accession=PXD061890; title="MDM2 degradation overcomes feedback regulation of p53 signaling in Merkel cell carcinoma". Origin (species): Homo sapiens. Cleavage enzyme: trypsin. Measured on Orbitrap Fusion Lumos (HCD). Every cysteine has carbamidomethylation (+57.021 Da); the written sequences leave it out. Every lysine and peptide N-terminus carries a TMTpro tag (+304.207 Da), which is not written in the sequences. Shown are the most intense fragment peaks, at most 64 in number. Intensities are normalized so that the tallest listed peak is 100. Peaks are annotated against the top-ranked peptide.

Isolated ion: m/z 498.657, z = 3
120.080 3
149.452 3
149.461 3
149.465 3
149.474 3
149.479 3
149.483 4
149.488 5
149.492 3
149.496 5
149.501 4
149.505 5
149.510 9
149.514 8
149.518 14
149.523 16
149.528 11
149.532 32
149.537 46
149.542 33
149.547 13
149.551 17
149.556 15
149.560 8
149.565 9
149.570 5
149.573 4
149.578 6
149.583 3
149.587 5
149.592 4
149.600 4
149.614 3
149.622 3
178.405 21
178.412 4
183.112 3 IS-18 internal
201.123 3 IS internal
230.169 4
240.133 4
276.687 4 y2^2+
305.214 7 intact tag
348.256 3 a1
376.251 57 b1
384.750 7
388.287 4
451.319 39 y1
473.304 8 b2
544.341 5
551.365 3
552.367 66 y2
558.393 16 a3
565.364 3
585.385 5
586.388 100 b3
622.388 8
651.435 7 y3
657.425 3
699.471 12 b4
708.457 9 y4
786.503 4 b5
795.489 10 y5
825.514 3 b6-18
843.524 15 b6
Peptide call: APIISGVTK - 0.99
Chemical formula: C56[13C]14H122N12[15N]4O18
Explained intensity: 49%
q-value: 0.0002
Organism: Homo sapiens
Measured neutral mass: 1492.949 Da
Order not shown by the fragments: none